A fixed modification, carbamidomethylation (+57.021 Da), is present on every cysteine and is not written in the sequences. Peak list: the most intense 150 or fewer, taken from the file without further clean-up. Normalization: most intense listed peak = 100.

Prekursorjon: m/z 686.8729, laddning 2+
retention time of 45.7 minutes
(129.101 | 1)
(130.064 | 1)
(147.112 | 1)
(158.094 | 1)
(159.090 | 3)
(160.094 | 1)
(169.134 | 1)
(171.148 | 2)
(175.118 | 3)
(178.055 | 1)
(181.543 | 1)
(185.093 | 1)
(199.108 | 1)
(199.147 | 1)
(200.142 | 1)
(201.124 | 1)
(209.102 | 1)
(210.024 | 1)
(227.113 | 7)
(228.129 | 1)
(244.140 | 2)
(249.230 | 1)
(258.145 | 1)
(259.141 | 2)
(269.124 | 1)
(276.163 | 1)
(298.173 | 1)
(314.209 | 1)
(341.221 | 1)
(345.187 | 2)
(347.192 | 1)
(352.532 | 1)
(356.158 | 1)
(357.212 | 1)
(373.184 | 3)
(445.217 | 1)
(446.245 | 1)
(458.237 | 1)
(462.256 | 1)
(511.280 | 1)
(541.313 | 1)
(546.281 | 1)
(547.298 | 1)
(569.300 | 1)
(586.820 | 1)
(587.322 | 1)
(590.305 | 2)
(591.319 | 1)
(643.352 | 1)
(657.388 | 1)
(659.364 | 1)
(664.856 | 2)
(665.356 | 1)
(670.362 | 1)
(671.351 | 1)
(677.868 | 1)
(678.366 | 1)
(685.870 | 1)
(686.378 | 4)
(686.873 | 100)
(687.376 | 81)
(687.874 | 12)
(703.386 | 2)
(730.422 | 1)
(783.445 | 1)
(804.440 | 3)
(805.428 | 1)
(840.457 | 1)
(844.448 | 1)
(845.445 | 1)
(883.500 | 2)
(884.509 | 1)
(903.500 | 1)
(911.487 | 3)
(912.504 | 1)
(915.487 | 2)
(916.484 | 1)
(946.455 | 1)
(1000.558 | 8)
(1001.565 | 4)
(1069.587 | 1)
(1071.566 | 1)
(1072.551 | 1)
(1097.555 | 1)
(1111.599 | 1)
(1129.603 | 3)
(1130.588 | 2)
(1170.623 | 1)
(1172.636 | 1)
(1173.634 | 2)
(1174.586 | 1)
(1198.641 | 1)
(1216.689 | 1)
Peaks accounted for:
- y1, 175.118
- y2, 276.163
- y5, 590.305
- y6, 703.386
- y7, 804.440
- y8, 903.500
- y9, 1000.558
- y10, 1129.603
- y11²⁺, 643.352
- b2, 244.140
- b3, 373.184
- b5, 569.300
- b6, 670.362
- b7, 783.445
- b8, 840.457
- b9, 911.487
- b10, 1097.555
- b11, 1198.641
- y1-NH3, 158.094
- y2-NH3, 259.141
- y3-NH3, 445.217
- y10-H2O, 1111.599
- b2-NH3, 227.113
- b3-NH3, 356.158
- a3, 345.187
- a5, 541.313
- a9, 883.500
- a11, 1170.623
- precursor-H2O²⁺, 677.868
- precursor²⁺, 686.873
- int. VT, 201.124
- int. VTL, 314.209
- W immonium, 159.090
- W immonium 13C, 160.094
- precursor-H2O²⁺ 13C, 678.366
- precursor²⁺ 13C, 687.376
- precursor²⁺ 13C2, 687.874
- a9 13C, 884.509
- y9 13C, 1001.565
Plausible peptides:
* SREPVTLGAWTR (99%)
Molecular formula: C60H97N19O18
Theoretical neutral mass: 1371.7259 Da
Precursor mass error: +3.9 ppm
Matched intensity: 84%
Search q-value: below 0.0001
Source protein: Agrin (AGRN, O00468)

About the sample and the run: The sample material stems from Homo sapiens. The digestion used trypsin. These are HCD spectra acquired on Orbitrap Eclipse.